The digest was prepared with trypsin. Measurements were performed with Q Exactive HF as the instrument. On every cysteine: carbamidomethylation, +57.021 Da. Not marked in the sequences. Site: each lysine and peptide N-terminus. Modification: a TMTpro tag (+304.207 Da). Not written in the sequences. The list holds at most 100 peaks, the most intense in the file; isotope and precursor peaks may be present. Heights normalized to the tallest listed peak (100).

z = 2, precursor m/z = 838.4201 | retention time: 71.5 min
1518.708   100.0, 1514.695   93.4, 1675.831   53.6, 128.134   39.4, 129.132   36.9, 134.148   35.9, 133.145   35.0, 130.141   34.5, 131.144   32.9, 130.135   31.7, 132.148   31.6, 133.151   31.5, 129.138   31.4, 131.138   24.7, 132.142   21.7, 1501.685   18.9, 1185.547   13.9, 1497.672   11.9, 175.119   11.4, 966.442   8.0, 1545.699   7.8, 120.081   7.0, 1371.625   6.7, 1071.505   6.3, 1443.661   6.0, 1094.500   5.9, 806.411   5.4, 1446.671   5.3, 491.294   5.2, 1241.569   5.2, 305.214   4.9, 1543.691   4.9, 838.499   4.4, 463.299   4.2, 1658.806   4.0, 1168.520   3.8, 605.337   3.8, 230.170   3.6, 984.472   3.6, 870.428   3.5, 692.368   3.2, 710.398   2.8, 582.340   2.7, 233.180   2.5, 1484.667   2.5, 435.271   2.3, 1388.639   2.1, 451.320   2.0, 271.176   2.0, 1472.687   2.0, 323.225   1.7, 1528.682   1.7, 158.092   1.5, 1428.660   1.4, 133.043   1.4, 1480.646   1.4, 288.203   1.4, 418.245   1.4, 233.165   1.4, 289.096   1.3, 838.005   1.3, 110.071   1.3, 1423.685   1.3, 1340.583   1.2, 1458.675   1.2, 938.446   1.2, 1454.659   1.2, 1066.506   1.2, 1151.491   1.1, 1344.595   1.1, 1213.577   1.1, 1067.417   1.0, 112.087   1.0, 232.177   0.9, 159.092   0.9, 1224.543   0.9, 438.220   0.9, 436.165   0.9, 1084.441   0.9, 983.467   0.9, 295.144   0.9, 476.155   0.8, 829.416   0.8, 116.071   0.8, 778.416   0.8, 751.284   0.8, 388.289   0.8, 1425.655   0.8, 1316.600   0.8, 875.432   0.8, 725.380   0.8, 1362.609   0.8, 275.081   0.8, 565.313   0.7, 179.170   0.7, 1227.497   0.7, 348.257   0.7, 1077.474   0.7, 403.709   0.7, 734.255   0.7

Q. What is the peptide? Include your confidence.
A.
* WNSNCQFFIR, secure

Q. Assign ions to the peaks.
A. [(112.087, "imm(R-NH3)"), (120.081, "imm(F)"), (128.134, "reporter ion"), (129.132, "reporter ion"), (129.138, "reporter ion"), (130.135, "reporter ion"), (130.141, "reporter ion"), (131.138, "reporter ion"), (131.144, "reporter ion"), (132.142, "reporter ion"), (132.148, "reporter ion"), (133.043, "imm(C(cam))"), (133.145, "reporter ion"), (133.151, "reporter ion"), (134.148, "reporter ion"), (158.092, "y1-NH3"), (159.092, "imm(W)"), (175.119, "y1"), (271.176, "y2-NH3"), (288.203, "y2"), (305.214, "whole tag"), (418.245, "y3-NH3"), (435.271, "y3"), (436.165, "CQF internal"), (463.299, "a1"), (476.155, "NSNC internal"), (491.294, "b1"), (565.313, "y4-NH3"), (582.340, "y4"), (605.337, "b2"), (692.368, "b3"), (710.398, "y5"), (778.416, "a4"), (806.411, "b4"), (829.416, "precursor-H2O++"), (870.428, "y6"), (938.446, "a5"), (966.442, "b5"), (984.472, "y7"), (1066.506, "a6"), (1071.505, "y8"), (1077.474, "b6-NH3"), (1094.500, "b6"), (1168.520, "y9-NH3"), (1185.547, "y9"), (1213.577, "a7"), (1224.543, "b7-NH3"), (1241.569, "b7"), (1388.639, "b8"), (1675.831, "precursor")]

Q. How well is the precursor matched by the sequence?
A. The m/z should be 838.4203 in theory, so the error is -0.3 ppm.

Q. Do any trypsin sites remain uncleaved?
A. It has none.

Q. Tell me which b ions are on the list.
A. b1, b2, b3, b4, b5, b6, b7 and b8.